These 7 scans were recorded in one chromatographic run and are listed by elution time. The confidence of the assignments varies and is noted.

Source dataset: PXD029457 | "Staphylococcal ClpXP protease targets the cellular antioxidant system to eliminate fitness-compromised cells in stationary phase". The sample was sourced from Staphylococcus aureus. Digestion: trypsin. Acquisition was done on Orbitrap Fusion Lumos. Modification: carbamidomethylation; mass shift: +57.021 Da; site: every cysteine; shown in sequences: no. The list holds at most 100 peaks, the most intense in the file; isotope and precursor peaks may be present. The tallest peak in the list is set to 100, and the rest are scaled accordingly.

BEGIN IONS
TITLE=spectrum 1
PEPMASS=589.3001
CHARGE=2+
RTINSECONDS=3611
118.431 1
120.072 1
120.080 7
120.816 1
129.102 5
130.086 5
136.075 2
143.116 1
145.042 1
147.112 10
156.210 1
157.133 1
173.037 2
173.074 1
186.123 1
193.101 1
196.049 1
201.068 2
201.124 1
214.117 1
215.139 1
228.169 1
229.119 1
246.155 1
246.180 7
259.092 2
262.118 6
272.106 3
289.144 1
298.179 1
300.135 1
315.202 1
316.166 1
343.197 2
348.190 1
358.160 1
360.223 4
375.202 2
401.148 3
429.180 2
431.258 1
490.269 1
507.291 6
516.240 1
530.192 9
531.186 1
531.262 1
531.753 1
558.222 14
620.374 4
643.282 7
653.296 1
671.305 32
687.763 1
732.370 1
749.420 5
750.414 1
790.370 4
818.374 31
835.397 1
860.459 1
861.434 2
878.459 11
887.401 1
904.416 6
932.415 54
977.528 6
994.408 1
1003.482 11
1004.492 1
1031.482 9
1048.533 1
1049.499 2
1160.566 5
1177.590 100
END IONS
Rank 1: unknown
Measured neutral mass: 1176.586 Da

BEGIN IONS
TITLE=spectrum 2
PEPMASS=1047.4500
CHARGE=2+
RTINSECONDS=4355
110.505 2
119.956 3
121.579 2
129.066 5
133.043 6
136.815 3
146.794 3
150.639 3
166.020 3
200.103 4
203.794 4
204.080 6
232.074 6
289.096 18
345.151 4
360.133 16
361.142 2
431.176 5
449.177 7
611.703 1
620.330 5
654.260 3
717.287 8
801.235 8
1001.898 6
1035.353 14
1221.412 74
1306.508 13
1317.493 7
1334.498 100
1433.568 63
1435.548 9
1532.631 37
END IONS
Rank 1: AGEYSDCHDADLVVICAGAA [fairly confident]
Elemental formula: C86H132N24O33S2
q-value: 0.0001
Measured neutral mass: 2092.885 Da
Specificity: one end was not made by the enzyme
Ion assignments: 129.066 is b(2), 133.043 is immonium C(cam), 200.103 is y(3)-H2O, 204.080 is int(CA-CO), 232.074 is int(CA), 289.096 is int(CAG), 360.133 is int(CAGA), 449.177 is y(5), 717.287 is b(13)++, 1035.353 is b(9), 1221.412 is b(11), 1306.508 is a(12), 1334.498 is b(12), 1433.568 is b(13), 1532.631 is b(14)

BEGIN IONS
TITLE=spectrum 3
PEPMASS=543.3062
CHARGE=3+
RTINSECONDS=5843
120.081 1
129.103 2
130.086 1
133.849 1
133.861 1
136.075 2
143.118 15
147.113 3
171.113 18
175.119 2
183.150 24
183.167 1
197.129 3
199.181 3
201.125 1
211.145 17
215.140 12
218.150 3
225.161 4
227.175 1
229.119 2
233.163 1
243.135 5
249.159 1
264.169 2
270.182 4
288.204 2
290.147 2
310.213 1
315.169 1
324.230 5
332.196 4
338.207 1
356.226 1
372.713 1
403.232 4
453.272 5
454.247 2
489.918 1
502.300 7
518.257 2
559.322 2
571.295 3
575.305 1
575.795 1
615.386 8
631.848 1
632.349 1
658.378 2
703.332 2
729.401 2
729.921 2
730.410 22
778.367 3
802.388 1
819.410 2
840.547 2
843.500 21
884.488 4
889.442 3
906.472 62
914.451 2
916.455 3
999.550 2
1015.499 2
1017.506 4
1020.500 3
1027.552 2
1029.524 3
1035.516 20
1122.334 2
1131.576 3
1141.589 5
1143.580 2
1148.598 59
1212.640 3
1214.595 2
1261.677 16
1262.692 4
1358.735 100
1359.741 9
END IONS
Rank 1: GLVPIIEPEVNINAK and a sodium ion in place of a proton (+21.982 Da), position not fixed by the fragments [fairly confident]
Measured neutral mass: 1626.897 Da
Ion assignments: 129.103 is y(1)-H2O, 130.086 is y(1)-NH3, 143.118 is a(2), 147.113 is y(1), 171.113 is b(2), 183.150 is int(PI-CO), 197.129 is int(VP), 199.181 is int(II-CO), 201.125 is y(2)-NH3, 211.145 is int(PI), 218.150 is y(2), 227.175 is int(II), 229.119 is int(EV), 270.182 is b(3), 310.213 is int(LVP), 315.169 is y(3)-NH3, 324.230 is int(PII), 332.196 is y(3), 518.257 is y(9)++, 559.322 is y(5), 729.401 is y(13)++, 884.488 is y(8), 1017.506 is y(9)-H2O, 1035.516 is y(9), 1131.576 is y(10)-NH3, 1148.598 is y(10), 1261.677 is y(11), 1358.735 is y(12), 1359.741 is y(12) iso1

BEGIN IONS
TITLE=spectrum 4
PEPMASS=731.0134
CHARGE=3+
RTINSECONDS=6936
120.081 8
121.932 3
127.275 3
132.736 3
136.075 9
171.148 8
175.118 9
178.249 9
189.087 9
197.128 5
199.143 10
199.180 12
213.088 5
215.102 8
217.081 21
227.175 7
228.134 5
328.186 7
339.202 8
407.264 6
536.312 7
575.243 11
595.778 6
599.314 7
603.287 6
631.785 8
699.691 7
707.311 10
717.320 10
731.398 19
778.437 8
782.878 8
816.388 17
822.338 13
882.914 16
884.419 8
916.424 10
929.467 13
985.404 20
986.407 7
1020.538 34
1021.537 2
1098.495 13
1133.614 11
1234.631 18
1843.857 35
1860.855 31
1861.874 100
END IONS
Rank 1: SELPAEINEQLIVEYYSR, carrying a calcium ion in place of two protons (+37.947 Da) at an undetermined site [tentative]
Measured neutral mass: 2190.018 Da
Ion assignments: 136.075 is immonium Y, 175.118 is y(1), 189.087 is a(2), 199.180 is int(LI-CO), 217.081 is b(2), 227.175 is int(LI), 228.134 is int(IN), 717.320 is y(5), 782.878 is y(12)++, 816.388 is y(6), 882.914 is y(14)++, 929.467 is y(7), 1843.857 is y(15)-H2O, 1861.874 is y(15)

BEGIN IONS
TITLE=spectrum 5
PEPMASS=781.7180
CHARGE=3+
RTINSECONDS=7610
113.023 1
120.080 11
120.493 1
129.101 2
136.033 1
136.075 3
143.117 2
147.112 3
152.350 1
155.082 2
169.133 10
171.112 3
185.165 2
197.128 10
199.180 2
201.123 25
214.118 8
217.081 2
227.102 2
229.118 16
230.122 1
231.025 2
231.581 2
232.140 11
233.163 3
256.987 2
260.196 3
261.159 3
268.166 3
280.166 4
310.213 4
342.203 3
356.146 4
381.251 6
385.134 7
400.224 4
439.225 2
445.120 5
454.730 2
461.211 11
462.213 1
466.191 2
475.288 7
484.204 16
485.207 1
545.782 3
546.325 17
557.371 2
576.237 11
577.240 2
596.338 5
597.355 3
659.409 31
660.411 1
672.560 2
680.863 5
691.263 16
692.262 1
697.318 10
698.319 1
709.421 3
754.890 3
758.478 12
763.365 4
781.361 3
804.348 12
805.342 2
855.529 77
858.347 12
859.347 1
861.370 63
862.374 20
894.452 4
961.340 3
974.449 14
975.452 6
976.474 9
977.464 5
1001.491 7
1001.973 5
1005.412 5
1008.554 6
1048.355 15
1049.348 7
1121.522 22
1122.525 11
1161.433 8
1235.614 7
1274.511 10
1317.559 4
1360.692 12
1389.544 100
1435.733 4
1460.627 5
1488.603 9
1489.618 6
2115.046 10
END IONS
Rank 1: DLLSEYDFPGDDVPVIAGSALK with a sodium ion in place of a proton (+21.982 Da) (unlocalised) [fairly confident]
Measured neutral mass: 2342.132 Da
Ion assignments: 120.080 is immonium F, 129.101 is y(1)-H2O, 136.075 is immonium Y, 147.112 is y(1), 155.082 is int(PG), 169.133 is int(VP-CO), 197.128 is int(VP), 201.123 is a(2), 217.081 is int(SE), 229.118 is b(2), 230.122 is b(2) iso1, 260.196 is y(2), 310.213 is int(PVI), 342.203 is b(3), 381.251 is int(PVIA), 475.288 is y(5), 546.325 is y(6), 659.409 is y(7), 660.411 is y(7) iso1, 680.863 is y(14)++, 758.478 is y(8), 855.529 is y(9), 1001.491 is y(19)++, 1274.511 is b(11), 1360.692 is y(14), 1389.544 is b(12), 1460.627 is a(13), 1488.603 is b(13), 1489.618 is b(13) iso1, 2115.046 is y(20)

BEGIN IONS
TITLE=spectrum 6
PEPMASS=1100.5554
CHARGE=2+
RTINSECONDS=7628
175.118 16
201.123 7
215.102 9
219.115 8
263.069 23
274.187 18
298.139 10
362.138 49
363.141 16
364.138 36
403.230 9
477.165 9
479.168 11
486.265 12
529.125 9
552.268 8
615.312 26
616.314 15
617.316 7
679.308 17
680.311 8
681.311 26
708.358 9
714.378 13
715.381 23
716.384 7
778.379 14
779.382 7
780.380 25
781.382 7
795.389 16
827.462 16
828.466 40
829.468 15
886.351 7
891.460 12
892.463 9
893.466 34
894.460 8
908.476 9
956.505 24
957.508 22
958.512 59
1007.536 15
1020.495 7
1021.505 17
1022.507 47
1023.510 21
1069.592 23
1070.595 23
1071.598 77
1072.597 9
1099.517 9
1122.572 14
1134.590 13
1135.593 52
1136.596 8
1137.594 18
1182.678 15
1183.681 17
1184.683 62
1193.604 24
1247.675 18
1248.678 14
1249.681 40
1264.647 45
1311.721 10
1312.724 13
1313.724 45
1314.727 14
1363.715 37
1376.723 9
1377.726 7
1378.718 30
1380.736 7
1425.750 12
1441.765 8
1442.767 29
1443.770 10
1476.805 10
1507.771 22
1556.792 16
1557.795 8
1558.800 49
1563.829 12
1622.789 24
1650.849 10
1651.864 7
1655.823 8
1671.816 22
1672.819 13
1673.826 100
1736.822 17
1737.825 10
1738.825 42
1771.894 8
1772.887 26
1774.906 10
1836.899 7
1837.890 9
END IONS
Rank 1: SLGEYSSLVAADVLSFEDAVK [fairly confident]
Elemental formula: C98H154N22O35
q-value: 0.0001
Measured neutral mass: 2199.096 Da
Specificity: one end was not made by the enzyme
Ion assignments: 201.123 is b(2), 708.358 is y(6), 795.389 is y(7), 891.460 is y(8)-NH3, 892.463 is y(8)-NH3 iso1, 908.476 is y(8), 1007.536 is y(9), 1122.572 is y(10), 1193.604 is y(11), 1264.647 is y(12), 1363.715 is y(13), 1476.805 is y(14), 1563.829 is y(15), 1650.849 is y(16), 1651.864 is y(16) iso1

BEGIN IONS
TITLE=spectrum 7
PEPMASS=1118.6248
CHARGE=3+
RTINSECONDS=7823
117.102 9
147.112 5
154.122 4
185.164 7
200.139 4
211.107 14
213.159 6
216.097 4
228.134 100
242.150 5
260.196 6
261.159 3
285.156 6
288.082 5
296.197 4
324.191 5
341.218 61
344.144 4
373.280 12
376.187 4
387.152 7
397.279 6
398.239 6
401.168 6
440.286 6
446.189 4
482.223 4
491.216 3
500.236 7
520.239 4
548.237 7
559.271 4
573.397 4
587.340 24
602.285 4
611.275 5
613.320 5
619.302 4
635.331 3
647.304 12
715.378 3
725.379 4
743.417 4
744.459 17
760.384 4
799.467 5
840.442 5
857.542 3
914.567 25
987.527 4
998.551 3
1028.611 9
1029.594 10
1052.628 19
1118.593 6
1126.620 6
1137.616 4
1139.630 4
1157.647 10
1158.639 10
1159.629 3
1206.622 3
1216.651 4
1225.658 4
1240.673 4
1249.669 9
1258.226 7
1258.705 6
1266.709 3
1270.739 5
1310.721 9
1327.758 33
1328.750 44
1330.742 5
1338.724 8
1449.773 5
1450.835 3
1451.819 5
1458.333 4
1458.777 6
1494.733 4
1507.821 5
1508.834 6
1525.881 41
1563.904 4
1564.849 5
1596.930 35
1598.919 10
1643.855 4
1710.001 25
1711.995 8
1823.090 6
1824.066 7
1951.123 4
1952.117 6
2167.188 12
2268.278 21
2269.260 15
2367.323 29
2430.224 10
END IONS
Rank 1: VQLVGDDLFVTNTEILAK[Butyryl]GIENGIGNSILIK [fairly confident]
Elemental formula: C151H253N37O48
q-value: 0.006
Measured neutral mass: 3352.853 Da
Ion assignments: 147.112 is y(1), 185.164 is int(LV-CO), 200.139 is a(2), 211.107 is b(2)-NH3, 213.159 is int(LV), 216.097 is int(TN), 228.134 is b(2), 242.150 is int(QL), 260.196 is y(2), 261.159 is int(LF), 285.156 is int(NGI), 288.082 is int(GDD), 324.191 is b(3)-NH3, 341.218 is b(3), 344.144 is int(DDL), 373.280 is y(3), 376.187 is int(DLF), 387.152 is int(VGDD), 398.239 is int(QLVG), 401.168 is int(GDDL), 440.286 is b(4), 446.189 is int(TNTE), 491.216 is int(DDLF), 573.397 is y(5), 744.459 is y(7), 840.442 is b(8), 857.542 is y(8), 914.567 is y(9), 1028.611 is y(10), 1139.630 is y(11)-H2O, 1157.647 is y(11), 1270.739 is y(12), 1310.721 is y(13)-NH3, 1327.758 is y(13), 1525.881 is y(14), 1596.930 is y(15), 1710.001 is y(16), 1823.090 is y(17), 1952.117 is y(18), 2268.278 is y(21), 2367.323 is y(22)